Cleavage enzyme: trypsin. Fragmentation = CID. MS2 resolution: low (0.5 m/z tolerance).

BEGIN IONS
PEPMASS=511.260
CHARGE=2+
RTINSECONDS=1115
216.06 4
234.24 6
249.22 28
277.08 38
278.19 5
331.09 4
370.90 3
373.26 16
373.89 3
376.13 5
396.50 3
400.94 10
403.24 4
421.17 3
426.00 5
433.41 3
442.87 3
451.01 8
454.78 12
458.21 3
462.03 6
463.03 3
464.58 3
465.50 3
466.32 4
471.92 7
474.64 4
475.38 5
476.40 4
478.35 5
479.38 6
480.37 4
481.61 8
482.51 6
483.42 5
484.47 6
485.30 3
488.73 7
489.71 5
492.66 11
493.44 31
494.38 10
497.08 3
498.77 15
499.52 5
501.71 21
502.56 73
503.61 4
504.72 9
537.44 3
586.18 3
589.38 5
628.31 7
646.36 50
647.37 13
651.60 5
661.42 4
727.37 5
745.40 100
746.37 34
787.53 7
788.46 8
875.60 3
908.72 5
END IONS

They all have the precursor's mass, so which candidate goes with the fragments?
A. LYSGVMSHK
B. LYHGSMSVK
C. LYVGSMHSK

C, which is LYVGSMHSK.

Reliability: very high
Identified fragments: 745.40 [y7+] | 502.56 [prec-H2O++] | 646.36 [y6+] | 277.08 [b2+] | 746.37 [y7+ isotope] | 249.22 [a2+] | 373.26 [y7++] | 647.37 [y6+ isotope] | 454.78 [y8++] | 788.46 [b7+] | 628.31 [y6-H2O+] | 234.24 [y2+] | 727.37 [y7-H2O+] | 589.38 [y5+] | 433.41 [b4+] | 875.60 [b8+]